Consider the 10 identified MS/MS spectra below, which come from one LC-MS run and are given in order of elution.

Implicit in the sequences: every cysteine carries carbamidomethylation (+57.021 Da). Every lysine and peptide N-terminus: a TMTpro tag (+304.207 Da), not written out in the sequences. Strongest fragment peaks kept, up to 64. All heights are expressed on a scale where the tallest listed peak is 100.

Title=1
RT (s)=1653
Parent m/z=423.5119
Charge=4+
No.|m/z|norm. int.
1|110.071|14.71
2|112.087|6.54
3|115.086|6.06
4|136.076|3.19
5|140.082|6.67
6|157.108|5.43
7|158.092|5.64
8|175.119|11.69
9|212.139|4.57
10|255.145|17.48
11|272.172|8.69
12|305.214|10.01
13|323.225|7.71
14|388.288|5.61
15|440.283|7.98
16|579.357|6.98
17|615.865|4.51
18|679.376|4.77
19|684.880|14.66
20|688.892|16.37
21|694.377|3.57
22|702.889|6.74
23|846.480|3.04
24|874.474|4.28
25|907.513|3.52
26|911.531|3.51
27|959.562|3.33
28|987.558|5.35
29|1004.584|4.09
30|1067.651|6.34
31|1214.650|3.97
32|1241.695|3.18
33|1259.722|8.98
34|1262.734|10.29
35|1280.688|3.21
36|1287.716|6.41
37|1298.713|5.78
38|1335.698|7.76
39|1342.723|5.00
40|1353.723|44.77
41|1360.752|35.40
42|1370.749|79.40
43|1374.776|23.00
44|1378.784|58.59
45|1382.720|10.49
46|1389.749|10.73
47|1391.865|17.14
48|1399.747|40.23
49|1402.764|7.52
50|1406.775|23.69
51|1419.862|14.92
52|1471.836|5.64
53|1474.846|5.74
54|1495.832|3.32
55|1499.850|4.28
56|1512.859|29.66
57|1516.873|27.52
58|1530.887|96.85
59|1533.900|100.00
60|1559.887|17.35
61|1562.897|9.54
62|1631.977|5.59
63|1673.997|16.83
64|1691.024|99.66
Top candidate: RYSYLKPR [strong]
Assignments: 1691.024 (parent), 255.145 (y2-17), 1391.865 (a6), 1419.862 (b6), 175.119 (y1), 305.214 (intact tag), 272.172 (y2), 112.087 (immonium R-17), 1067.651 (y6), 158.092 (y1-17), 157.108 (y1-18), 987.558 (b5), 615.865 (y7^2), 874.474 (b4), 694.377 (b3-17), 959.562 (a5), 136.076 (immonium Y), 846.480 (a4)

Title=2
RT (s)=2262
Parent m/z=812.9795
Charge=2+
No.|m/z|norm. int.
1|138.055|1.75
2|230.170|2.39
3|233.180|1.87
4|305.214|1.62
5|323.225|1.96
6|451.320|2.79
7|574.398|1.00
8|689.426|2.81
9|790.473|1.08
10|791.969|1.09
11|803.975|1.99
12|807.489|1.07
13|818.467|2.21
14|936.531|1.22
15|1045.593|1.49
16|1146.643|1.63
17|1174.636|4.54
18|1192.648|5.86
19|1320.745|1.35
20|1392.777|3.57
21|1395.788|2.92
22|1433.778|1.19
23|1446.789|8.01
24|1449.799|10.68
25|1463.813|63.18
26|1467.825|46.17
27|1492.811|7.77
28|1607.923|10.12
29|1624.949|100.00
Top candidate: LRDEINEK [strong]
Assignments: 1624.949 (parent), 1174.636 (b7), 689.426 (b3), 451.320 (y1), 818.467 (b4), 803.975 (parent-18^2), 1146.643 (a7), 305.214 (intact tag), 1045.593 (b6), 936.531 (y5), 790.473 (a4), 807.489 (y4), 574.398 (b2)

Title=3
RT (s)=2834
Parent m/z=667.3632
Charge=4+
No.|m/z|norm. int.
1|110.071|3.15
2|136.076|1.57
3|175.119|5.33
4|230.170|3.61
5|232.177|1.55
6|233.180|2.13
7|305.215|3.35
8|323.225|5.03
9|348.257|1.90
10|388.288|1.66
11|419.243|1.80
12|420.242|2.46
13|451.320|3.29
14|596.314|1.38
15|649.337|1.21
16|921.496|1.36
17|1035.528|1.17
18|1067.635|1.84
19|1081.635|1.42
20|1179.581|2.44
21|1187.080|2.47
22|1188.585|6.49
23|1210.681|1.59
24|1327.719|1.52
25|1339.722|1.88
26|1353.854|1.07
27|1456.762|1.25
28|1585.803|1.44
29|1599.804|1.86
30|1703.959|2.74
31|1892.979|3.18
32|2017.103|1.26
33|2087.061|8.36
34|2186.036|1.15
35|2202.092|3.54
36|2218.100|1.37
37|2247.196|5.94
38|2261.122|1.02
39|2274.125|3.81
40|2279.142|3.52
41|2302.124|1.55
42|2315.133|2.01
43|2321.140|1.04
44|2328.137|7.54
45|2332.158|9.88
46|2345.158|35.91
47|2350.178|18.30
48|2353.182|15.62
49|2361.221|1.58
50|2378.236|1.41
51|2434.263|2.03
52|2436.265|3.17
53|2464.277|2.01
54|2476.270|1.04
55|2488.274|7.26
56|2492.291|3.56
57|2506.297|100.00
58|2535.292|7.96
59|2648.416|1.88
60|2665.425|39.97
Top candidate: DKSQMEEEKTEMIR [strong]
Assignments: 2247.196 (y13), 175.119 (y1), 305.215 (intact tag), 420.242 (b1), 1339.722 (y8), 1599.804 (y10), 1067.635 (b4), 419.243 (y3), 1210.681 (y7), 2361.221 (b12-18), 1327.719 (b6), 1585.803 (b8), 1081.635 (y6), 1456.762 (b7), 649.337 (y5)

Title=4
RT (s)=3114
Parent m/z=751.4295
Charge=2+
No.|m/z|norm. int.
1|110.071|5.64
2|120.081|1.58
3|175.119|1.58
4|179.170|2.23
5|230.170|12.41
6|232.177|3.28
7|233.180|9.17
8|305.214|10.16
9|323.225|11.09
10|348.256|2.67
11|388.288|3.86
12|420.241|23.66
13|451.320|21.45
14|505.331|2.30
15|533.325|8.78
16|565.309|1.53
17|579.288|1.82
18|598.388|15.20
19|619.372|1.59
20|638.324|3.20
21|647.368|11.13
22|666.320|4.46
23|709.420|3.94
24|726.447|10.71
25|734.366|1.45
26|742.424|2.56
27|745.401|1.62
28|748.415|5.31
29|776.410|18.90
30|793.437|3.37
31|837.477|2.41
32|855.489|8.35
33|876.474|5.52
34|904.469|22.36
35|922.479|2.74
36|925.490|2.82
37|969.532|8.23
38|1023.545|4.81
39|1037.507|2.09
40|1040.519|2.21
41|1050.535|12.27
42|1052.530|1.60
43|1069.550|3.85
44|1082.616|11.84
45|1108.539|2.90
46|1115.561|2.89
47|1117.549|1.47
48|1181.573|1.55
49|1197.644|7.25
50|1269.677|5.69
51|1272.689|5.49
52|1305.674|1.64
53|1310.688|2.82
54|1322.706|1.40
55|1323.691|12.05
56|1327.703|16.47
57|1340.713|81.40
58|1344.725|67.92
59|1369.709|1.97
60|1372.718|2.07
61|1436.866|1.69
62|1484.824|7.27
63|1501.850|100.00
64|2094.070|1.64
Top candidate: DLNEQFK [very strong]
Assignments: 1501.850 (parent), 420.241 (b1), 904.469 (b5), 451.320 (y1), 776.410 (b4), 598.388 (y2), 1082.616 (y6), 647.368 (b3), 726.447 (y3), 305.214 (intact tag), 533.325 (b2), 855.489 (y4), 969.532 (y5), 876.474 (a5), 748.415 (a4), 709.420 (y3-17), 742.424 (parent-18^2), 837.477 (y4-18), 505.331 (a2), 619.372 (a3), 120.081 (immonium F)

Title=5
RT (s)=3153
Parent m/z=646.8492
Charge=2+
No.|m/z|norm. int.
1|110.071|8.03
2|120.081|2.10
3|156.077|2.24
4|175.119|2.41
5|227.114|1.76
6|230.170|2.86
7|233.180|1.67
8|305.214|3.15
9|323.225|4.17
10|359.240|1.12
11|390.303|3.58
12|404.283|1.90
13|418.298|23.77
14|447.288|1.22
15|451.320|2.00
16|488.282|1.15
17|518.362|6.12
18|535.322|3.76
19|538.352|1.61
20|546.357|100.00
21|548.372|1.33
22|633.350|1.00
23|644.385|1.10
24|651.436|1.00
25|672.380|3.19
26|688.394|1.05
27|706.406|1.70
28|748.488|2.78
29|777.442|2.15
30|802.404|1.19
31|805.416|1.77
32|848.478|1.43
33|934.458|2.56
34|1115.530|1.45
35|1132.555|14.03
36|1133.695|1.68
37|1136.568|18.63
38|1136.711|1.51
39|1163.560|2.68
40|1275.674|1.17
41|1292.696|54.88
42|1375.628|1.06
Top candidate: WNAEELAR [strong]
Assignments: 1292.696 (parent), 305.214 (intact tag), 934.458 (b5), 175.119 (y1), 805.416 (b4), 802.404 (y7), 488.282 (y4), 359.240 (y3)

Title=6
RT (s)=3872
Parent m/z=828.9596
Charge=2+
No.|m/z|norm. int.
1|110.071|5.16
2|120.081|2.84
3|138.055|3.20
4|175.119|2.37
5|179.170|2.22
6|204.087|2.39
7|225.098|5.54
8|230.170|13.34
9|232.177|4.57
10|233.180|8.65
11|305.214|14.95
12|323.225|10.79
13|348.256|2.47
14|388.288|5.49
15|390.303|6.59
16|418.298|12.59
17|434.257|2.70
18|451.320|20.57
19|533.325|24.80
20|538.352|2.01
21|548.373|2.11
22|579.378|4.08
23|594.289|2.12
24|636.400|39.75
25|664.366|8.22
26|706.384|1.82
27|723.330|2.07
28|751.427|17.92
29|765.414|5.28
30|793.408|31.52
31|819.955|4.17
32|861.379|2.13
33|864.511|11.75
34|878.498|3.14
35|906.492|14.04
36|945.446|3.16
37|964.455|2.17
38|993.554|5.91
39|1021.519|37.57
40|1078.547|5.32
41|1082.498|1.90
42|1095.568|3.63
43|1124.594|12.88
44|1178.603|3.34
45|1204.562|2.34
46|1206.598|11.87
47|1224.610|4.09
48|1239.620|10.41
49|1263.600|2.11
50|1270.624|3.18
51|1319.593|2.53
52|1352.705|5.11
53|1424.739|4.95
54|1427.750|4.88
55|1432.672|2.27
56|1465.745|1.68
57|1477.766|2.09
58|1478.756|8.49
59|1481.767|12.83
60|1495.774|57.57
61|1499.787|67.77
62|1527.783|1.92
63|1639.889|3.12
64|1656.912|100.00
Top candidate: LDMEIDGQK [very strong]
Assignments: 1656.912 (parent), 636.400 (y3), 1021.519 (b6), 793.408 (b4), 533.325 (b2), 451.320 (y1), 751.427 (y4), 305.214 (intact tag), 906.492 (b5), 1124.594 (y7), 418.298 (b1), 1206.598 (b8), 864.511 (y5), 1239.620 (y8), 664.366 (b3), 390.303 (a1), 993.554 (y6), 1078.547 (b7), 765.414 (a4), 819.955 (parent-18^2), 579.378 (y2), 1178.603 (a8), 878.498 (a5)

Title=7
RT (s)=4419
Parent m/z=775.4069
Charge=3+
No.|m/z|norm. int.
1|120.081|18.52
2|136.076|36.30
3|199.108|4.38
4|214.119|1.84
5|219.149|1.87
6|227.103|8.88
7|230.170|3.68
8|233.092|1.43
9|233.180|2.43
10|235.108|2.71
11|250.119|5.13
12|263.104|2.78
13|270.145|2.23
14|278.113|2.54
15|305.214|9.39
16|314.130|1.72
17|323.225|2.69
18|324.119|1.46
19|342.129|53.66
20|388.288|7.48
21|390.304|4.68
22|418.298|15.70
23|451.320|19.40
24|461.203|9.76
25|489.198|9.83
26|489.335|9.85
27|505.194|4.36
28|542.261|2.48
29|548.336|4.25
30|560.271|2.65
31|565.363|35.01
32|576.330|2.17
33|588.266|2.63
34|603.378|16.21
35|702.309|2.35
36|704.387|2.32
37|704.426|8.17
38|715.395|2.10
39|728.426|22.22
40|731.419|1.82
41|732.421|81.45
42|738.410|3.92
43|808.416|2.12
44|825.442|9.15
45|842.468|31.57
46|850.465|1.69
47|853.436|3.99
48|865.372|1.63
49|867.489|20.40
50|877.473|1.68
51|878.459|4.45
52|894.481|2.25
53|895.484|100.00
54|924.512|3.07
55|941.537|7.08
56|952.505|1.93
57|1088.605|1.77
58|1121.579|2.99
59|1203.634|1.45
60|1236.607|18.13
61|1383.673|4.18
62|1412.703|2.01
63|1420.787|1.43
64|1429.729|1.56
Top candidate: IANEYPEDFVNYNK [very strong]
Assignments: 895.484 (b5), 732.421 (b4), 342.129 (internal PED), 136.076 (immonium Y), 565.363 (y2), 842.468 (y4), 728.426 (y3), 867.489 (a5), 451.320 (y1), 120.081 (immonium F), 1236.607 (b8), 603.378 (b3), 418.298 (b1), 489.335 (b2), 489.198 (internal PEDF), 305.214 (intact tag), 825.442 (y4-17), 227.103 (internal PE), 704.426 (a4), 941.537 (y5), 250.119 (internal NY-28), 390.304 (a1), 878.459 (b5-17), 199.108 (internal PE-28), 505.194 (internal YPED), 548.336 (y2-17), 1383.673 (b9), 924.512 (y5-17), 1121.579 (b7), 263.104 (internal DF), 235.108 (internal DF-28), 588.266 (internal PEDFV), 278.113 (internal NY), 702.309 (internal PEDFVN), 715.395 (b4-17), 1412.703 (y9-17), 214.119 (internal VN), 1088.605 (y6), 877.473 (b5-18), 1429.729 (y9), 324.119 (internal PED-18), 1203.634 (y7)

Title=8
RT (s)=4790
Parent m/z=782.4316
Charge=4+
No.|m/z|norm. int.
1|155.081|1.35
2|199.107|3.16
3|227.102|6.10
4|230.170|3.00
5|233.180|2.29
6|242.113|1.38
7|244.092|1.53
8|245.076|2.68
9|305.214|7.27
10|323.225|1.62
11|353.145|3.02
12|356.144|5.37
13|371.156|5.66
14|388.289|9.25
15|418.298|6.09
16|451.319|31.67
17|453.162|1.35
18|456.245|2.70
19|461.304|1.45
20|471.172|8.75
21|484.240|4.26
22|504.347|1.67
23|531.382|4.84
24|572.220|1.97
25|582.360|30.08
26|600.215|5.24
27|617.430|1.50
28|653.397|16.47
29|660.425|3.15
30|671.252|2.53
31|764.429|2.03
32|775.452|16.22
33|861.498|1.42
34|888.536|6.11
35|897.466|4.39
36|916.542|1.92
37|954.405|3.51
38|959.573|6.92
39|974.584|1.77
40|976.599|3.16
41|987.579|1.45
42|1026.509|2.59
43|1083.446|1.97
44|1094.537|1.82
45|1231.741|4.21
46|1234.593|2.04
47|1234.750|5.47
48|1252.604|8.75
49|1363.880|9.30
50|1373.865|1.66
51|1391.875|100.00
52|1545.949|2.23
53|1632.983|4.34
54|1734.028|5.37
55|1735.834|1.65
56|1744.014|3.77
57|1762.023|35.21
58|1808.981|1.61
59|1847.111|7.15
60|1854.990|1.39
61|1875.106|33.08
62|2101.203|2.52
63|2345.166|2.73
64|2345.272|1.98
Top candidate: LIEDLAKPGSELPEEDEAMK [very strong]
Assignments: 1391.875 (b7), 1762.023 (b11), 1875.106 (b12), 451.319 (y1), 582.360 (y2), 653.397 (y3), 775.452 (b4), 1363.880 (a7), 471.172 (internal PEED), 1252.604 (y8), 305.214 (intact tag), 1847.111 (a12), 959.573 (b6), 888.536 (b5), 227.102 (internal PE), 418.298 (b1), 371.156 (internal PGSE), 1734.028 (a11), 356.144 (internal PEE), 600.215 (internal PEEDE), 531.382 (b2), 897.466 (y5), 1632.983 (b10), 484.240 (internal PGSEL), 1744.014 (b11-18), 199.107 (internal PE-28), 660.425 (b3), 245.076 (internal ED), 1026.509 (y6), 671.252 (internal PEEDEA), 2101.203 (b14), 1545.949 (b9), 1234.593 (y8-18), 764.429 (y4-18), 2345.272 (b16), 504.347 (internal AK), 1373.865 (b7-18), 1735.834 (y13), 617.430 (internal LAK), 242.113 (internal PGS), 155.081 (internal PG)

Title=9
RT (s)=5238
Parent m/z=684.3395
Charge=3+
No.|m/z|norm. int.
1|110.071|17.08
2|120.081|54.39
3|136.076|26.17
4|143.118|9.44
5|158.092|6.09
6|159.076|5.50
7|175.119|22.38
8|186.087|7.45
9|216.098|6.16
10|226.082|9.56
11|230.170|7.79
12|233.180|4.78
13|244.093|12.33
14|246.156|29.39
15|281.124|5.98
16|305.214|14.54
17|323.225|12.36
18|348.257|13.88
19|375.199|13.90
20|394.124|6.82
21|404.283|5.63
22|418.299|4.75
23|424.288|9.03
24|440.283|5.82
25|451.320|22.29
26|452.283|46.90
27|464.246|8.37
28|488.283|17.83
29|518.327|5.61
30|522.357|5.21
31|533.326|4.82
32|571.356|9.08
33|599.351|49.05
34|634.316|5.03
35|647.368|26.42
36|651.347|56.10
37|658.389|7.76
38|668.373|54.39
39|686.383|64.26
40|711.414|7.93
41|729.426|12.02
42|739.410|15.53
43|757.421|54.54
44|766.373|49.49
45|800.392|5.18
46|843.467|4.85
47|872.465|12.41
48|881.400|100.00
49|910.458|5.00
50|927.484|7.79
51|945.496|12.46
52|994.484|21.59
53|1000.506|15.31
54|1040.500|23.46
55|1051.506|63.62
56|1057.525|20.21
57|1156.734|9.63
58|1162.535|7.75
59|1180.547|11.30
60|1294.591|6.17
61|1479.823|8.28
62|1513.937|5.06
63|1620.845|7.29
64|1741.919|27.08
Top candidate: FFSANEGLDDYLEAR [very strong]
Assignments: 881.400 (y7), 686.383 (b3), 1051.506 (y9), 651.347 (y5), 757.421 (b4), 120.081 (immonium F), 668.373 (b3-18), 766.373 (y6), 599.351 (b2), 452.283 (b1), 246.156 (y2), 136.076 (immonium Y), 1040.500 (b7-17), 175.119 (y1), 994.484 (y8), 1057.525 (b7), 488.283 (y4), 739.410 (b4-18), 1000.506 (b6), 305.214 (intact tag), 375.199 (y3), 244.093 (internal NE), 729.426 (a4), 1180.547 (y10), 226.082 (internal NE-18), 571.356 (a2), 424.288 (a1), 658.389 (a3), 1162.535 (y10-18), 186.087 (internal AN), 394.124 (internal DDY), 1294.591 (y11), 216.098 (internal NE-28), 158.092 (y1-17), 159.076 (internal SA), 634.316 (y5-17)

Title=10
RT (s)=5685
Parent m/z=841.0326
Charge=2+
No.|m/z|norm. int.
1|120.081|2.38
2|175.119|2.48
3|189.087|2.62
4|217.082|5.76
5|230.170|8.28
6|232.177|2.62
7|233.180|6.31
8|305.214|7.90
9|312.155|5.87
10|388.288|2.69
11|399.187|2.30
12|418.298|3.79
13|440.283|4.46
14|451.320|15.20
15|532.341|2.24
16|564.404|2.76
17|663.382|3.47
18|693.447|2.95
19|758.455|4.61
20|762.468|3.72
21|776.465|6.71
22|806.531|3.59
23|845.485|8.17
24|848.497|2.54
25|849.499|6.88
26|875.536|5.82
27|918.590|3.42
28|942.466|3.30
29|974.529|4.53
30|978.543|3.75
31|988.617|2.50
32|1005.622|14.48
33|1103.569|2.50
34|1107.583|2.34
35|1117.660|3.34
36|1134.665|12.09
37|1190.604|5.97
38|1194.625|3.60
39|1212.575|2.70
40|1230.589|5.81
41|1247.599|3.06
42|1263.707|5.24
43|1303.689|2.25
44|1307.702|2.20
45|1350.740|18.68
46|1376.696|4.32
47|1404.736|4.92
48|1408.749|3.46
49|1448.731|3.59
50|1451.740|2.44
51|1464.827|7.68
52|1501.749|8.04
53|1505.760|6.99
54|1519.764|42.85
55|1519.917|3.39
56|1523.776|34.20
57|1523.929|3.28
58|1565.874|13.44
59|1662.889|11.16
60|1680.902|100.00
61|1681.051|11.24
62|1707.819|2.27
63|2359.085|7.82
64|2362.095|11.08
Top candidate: INMLVIELK [strong]
Assignments: 451.320 (y1), 1681.051 (parent), 305.214 (intact tag), 776.465 (b4), 875.536 (b5), 758.455 (b4-18), 418.298 (b1), 806.531 (y4), 663.382 (b3), 1117.660 (b7), 693.447 (y3), 564.404 (y2), 988.617 (b6), 532.341 (b2)

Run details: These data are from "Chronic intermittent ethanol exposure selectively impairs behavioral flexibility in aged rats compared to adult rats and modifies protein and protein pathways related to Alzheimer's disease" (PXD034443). Sample from Rattus norvegicus. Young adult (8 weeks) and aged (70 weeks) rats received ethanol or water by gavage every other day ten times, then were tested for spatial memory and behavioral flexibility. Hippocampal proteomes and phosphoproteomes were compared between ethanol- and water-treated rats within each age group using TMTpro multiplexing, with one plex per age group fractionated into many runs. Proteolysis was carried out with trypsin. Spectra were acquired on Q Exactive HF.